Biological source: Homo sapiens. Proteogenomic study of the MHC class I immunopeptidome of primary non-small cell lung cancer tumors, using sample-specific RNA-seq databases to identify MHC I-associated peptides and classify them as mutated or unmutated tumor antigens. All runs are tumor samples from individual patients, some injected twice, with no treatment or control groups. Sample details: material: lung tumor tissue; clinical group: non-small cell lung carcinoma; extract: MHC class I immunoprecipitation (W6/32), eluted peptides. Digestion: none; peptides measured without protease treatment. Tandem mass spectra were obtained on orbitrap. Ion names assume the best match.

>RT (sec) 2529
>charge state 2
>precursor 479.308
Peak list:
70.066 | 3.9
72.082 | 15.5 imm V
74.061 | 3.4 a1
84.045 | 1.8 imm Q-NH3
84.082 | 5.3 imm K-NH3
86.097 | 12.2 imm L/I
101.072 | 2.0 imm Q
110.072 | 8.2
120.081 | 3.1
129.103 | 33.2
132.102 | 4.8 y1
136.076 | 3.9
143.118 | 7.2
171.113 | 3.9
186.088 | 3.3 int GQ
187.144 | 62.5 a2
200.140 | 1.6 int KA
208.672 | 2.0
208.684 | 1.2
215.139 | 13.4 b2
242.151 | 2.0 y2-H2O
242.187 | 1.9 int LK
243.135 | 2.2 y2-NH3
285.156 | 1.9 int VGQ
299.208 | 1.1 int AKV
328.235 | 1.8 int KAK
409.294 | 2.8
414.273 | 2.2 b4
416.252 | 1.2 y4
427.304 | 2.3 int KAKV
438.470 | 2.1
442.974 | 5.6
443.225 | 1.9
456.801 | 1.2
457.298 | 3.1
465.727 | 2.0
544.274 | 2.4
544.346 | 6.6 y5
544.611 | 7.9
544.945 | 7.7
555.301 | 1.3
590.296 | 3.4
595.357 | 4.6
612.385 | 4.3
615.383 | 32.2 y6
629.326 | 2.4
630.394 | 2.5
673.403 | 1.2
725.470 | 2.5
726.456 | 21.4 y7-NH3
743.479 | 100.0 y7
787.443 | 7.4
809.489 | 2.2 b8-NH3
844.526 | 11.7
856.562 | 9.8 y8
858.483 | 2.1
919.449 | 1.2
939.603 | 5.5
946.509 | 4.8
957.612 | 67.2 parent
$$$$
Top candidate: TLKAKVGQL
Confidence in the match: 0.90
Competing matches: TLILRTQL, probability 0.05
Elemental formula: C43H80N12O12
Theoretical neutral mass: 956.6019 Da
Cleavages seen: 6 of 8
Protein match: Plasma protease C1 inhibitor (SERPING1, P05155)
Position in protein: 339-347
Observed mass: 956.601 Da